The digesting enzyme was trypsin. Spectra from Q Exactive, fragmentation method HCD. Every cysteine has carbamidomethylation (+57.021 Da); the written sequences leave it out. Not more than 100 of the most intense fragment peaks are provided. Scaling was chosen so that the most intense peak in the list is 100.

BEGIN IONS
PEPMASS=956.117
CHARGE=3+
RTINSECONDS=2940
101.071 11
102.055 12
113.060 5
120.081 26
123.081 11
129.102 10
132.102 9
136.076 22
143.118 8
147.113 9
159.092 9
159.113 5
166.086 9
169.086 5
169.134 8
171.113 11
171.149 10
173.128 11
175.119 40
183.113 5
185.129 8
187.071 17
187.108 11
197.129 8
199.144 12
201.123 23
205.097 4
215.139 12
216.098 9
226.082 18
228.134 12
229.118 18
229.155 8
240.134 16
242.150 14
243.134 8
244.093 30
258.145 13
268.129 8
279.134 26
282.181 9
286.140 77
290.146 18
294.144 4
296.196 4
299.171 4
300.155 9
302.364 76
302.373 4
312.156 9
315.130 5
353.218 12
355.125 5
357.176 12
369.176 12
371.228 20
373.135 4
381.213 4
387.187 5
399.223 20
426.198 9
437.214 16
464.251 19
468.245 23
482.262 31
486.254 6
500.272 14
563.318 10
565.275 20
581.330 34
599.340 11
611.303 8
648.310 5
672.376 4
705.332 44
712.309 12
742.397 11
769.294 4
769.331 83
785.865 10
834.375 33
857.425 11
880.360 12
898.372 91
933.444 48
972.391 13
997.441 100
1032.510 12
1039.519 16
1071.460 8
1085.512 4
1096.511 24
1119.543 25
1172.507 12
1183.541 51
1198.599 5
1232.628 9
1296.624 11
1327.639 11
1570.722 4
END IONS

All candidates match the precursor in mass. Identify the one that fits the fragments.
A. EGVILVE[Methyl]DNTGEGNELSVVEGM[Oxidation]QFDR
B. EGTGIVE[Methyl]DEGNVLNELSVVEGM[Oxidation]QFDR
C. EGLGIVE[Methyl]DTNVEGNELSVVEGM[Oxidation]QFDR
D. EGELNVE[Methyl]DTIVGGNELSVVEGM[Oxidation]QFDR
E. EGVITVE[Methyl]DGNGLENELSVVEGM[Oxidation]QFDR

E, which is EGVITVE[Methyl]DGNGLENELSVVEGM[Oxidation]QFDR. Series b and y, matched ions: 16 for A, 15 for B, 16 for C, 15 for D and 22 for E.

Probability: 0.85
Marked peaks: y8 (997.441) | y7 (898.372) | y6 (769.331) | b3 (286.140) | y10 (1183.541) | y8-CH4SO (933.444) | y6-CH4SO (705.332) | y1 (175.119) | b6-H2O (581.330) | y7-CH4SO (834.375) | b5-H2O (482.262) | int. EN (244.093) | immonium F (120.081) | y10-CH4SO (1119.543) | y9 (1096.511) | int. TV (201.123) | b4 (399.223) | y4 (565.275) | a4 (371.228) | int. EN-H2O (226.082) | y2 (290.146) | int. VE (229.118) | b2 (187.071) | y3 (437.214) | b5 (500.272) | a3 (258.145) | a1 (102.055) | int. IT (215.139) | y5 (712.309) | y7-H2O (880.360) | y9-CH4SO (1032.510) | int. LEN (357.176) | int. VV (199.144) | int. TV-CO (173.128) | immonium Q (101.071) | int. GL (171.113) | y11 (1296.624) | b7 (742.397) | int. SV (187.108) | b8 (857.425) | b6 (599.340) | b13 (1327.639) | int. VV-CO (171.149) | int. EN-CO (216.098) | int. GLE (300.155) | y11-CH4SO (1232.628) | int. IT-H2O (197.129) | int. VE[Methyl] (243.134) | b3-H2O (268.129) | int. GL-CO (143.118) | int. TV-H2O (183.113) | int. SV-CO (159.113) | y5-CH4SO (648.310) | int. ENE-H2O (355.125) | b12 (1198.599) | b4-H2O (381.213) | int. ENE (373.135) | b15 (1570.722) | b11 (1085.512)